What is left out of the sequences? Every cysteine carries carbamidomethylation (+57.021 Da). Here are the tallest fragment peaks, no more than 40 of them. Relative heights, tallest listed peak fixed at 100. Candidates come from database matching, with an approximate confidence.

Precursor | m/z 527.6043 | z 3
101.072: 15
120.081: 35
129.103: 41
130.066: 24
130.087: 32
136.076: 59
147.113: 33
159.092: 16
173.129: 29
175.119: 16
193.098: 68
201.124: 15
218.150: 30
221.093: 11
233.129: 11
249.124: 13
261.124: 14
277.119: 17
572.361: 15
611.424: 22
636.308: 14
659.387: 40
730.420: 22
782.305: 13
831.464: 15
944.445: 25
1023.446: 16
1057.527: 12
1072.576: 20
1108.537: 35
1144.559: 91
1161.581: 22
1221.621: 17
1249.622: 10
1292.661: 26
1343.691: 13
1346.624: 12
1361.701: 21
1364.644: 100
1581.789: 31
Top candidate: GYSLPEPIQLLNAK plus a calcium ion in place of two protons (+37.947 Da), site not determined (prob. 40%)
Measured neutral mass: 1579.791 Da
Assigned peaks:
193.098: a2
136.076: Y immonium
129.103: y1-H2O
147.113: y1
130.087: y1-NH3
218.150: y2
1221.621: a11
1023.446: b9
201.124: y2-NH3
101.072: Q immonium
782.305: b7
1343.691: y12-NH3
1346.624: b12-NH3
221.093: b2
1249.622: b11

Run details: The biological source of the sample is Trypanosoma brucei. Sample conditions: material: cells; time: bloodstream form. Enzyme used for proteolysis: trypsin. The measurements were made on Q Exactive. Fragments with a clear isotope pattern were recalculated as singly charged ions.